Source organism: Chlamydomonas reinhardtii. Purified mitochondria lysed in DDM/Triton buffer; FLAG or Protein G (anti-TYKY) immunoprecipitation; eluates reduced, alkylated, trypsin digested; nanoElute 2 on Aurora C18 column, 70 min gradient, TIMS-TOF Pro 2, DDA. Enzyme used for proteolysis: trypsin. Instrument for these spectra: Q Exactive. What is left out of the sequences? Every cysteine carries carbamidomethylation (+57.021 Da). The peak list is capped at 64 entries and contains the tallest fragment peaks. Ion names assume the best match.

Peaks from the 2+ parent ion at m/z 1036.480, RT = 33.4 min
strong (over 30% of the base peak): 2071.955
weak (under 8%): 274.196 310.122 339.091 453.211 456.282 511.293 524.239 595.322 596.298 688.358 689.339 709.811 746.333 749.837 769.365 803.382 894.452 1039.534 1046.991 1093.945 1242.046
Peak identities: 453.211 is b6-H2O, 688.358 is y6, 803.382 is y7, 2071.955 is precursor
Candidate peptides: {"GLGAGDLAHEGGFSDMPADVR": "60%", "none of these": "40%"}